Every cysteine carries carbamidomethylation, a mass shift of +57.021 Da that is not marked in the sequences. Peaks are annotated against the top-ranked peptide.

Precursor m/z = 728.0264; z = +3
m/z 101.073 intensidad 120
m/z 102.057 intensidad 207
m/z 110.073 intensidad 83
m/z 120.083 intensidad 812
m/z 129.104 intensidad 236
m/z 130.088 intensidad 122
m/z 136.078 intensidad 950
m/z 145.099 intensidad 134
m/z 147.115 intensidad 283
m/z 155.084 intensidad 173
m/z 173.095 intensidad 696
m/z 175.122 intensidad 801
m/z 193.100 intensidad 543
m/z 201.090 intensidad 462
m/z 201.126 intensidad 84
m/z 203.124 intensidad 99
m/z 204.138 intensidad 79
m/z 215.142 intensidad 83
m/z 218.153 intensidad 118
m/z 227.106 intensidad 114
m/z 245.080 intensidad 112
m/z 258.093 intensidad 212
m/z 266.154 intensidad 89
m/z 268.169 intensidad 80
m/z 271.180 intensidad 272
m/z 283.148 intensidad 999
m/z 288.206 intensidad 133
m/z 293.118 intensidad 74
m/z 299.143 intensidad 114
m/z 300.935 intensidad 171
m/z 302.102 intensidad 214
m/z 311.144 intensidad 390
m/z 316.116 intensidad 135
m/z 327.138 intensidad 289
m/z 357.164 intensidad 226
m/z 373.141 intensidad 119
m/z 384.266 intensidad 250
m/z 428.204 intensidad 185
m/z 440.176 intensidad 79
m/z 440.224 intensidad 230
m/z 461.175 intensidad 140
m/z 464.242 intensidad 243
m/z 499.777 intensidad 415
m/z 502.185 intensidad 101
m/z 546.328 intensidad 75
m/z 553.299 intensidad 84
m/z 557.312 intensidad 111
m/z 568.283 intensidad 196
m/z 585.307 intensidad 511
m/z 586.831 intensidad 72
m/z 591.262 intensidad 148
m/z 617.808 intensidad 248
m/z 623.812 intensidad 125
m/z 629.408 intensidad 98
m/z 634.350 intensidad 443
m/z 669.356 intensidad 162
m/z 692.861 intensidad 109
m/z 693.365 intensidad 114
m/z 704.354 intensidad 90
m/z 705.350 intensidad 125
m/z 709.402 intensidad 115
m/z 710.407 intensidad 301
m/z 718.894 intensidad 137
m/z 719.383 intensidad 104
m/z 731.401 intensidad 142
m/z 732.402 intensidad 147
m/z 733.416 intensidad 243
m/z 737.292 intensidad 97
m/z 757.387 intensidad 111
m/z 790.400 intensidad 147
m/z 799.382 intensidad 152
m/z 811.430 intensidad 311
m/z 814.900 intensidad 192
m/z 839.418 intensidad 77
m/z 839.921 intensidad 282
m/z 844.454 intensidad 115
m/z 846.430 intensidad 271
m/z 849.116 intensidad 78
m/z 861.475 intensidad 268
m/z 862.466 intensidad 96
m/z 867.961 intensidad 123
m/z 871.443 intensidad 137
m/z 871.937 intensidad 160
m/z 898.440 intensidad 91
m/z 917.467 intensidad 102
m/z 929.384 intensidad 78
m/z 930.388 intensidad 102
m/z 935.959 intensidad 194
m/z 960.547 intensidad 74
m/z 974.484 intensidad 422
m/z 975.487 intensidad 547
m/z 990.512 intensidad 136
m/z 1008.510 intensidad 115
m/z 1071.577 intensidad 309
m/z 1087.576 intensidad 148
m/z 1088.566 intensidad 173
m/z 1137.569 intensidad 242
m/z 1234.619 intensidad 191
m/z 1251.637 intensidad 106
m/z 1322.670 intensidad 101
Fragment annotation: 120.083 imm F | 585.307 b5 | 634.350 y6 | 147.115 y1 | 861.475 y8 | 733.416 y7 | 464.242 y4 | 129.104 y1-18 | 102.057 imm E | 568.283 b5-17 | 799.382 y14^2 | 990.512 y9 | 130.088 y1-17 | 101.073 imm Q | 844.454 y8-17 | 557.312 a5 | 898.440 b8
Suggested sequence: KNDNIPSEM[Oxidation]FEQVGISTEK (near certain)
PTMs: oxidation on M9 | Calculated mass: 2181.0260 Da | Error: +14.4 ppm | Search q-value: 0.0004 | Organism: Brochothrix thermosphacta
Looks chimeric with: AEDGEPCVAYIGADGAGHYVK (3+), giving 201.090 b2 | 316.116 b3 | 373.141 b4 | 502.185 b5 | 929.384 b9 | 974.484 y10

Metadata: Enzyme: trypsin. Fragmentation: HCD; instrument: Q Exactive HF-X.